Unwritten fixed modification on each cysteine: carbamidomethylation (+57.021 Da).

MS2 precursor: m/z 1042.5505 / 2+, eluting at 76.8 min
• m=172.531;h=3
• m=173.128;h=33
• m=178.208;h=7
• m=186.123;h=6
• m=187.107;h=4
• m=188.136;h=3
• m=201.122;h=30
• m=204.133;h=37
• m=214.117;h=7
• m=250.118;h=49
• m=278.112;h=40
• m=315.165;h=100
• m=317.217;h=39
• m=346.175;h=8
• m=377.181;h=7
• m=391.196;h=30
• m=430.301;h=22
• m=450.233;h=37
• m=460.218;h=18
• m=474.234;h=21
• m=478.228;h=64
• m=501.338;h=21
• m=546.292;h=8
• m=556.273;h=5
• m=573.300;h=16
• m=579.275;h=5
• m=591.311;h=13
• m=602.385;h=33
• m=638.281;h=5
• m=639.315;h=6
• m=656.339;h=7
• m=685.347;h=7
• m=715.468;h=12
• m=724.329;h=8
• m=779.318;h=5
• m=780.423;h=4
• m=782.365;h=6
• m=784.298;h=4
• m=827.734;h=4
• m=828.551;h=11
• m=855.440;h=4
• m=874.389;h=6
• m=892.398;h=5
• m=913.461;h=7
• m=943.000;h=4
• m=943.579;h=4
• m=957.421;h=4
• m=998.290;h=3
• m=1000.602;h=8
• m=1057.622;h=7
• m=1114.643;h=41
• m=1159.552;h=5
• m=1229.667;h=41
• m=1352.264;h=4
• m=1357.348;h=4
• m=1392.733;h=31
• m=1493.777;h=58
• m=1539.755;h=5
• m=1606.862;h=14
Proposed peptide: TVNYITYDGGGDLLTALLGK
Reliability: 0.99
Mods: none
Theoretical neutral mass: 2083.0837 Da
Mass error: +1.3 ppm
Cleavages seen: 17 of 19
Ions assigned: b3 315.165; b4 478.228; y15 1493.777; int NY-CO 250.118; y13 1229.667; y12 1114.643; int NY 278.112; y3 317.217; a4 450.233; y2 204.133; y6 602.385; a2 173.128; y14 1392.733; int NYI 391.196; b2 201.122; y4 430.301; y5 501.338; b4-H2O 460.218; b5-H2O 573.300; y16 1606.862; b5 591.311; y7 715.468; y8 828.551; y10 1000.602; int VNY 377.181; int VN 214.117; y11 1057.622; y2-H2O 186.123; y9 943.579; y2-NH3 187.107

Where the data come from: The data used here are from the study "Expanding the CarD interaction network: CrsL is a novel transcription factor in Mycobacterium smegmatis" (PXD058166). The origin of the sample is Mycolicibacterium smegmatis. Recorded for this sample: material: cells; genotype: ApeB-FLAG; treatment: anhydrotetracycline induction; dose: 10 ng/mL anhydrotetracycline; time: stationary phase (24 h); medium: Middlebrook 7H9 with 0.2% glycerol and 0.05% Tween 80; extract: anti-FLAG immunoprecipitation eluate. Protease: trypsin. Acquisition: HCD on Orbitrap Fusion Lumos.